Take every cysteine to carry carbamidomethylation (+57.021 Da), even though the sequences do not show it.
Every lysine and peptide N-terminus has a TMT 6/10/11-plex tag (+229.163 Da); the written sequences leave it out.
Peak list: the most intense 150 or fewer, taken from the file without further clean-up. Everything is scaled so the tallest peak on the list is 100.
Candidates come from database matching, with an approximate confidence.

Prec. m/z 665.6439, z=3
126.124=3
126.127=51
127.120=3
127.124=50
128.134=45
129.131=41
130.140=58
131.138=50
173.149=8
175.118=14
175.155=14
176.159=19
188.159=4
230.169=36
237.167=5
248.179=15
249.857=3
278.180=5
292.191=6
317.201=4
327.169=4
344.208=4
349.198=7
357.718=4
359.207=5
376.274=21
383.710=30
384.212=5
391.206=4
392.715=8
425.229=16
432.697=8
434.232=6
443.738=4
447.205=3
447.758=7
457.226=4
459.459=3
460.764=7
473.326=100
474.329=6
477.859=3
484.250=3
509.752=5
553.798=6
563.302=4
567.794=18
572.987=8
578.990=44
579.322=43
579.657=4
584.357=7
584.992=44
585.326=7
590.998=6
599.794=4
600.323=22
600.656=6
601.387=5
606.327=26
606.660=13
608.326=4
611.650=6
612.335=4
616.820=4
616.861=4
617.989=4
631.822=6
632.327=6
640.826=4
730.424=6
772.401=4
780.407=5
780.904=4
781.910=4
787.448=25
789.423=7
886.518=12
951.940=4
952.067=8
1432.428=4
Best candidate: S[+79.9663]RQNS[+79.9663]M[+15.9949]VGEQPK
Conf.: confident
Mods: phosphorylation on S1, phosphorylation on S5 and oxidation on M6
Elemental formula: C70[13C]8H135N21[15N]2O31P2S
Monoisotopic mass: 1993.9099 Da
Mass error: -0.0 ppm
Explained intensity: 49%
Backbone bonds with an ion: 6 of 11
Protein: Uncharacterized protein (CHLRE_10g450450v5, A0A2K3DB52)
Protein positions: 312-323
What each peak is: 473.326 [y2], 130.140 [tag reporter], 126.127 [tag reporter], 131.138 [tag reporter], 127.124 [tag reporter], 128.134 [tag reporter], 129.131 [tag reporter], 230.169 [tag ion], 787.448 [y5], 376.274 [y1], 886.518 [y6], 432.697 [b5-H3PO4^2+], 349.198 [b4-H3PO4^2+], 584.357 [y3-NH3], 474.329 [y2 13C], 730.424 [y4], 237.167 [y2^2+], 601.387 [y3], 127.120 [tag reporter], 126.124 [tag reporter]

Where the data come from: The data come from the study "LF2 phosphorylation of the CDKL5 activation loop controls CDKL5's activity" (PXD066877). The analysed material came from Chlamydomonas reinhardtii. Conditions of this sample: method: TMT 6-plex, Q Exactive Plus. Peptides were produced with trypsin as the protease. Fragmentation used: HCD.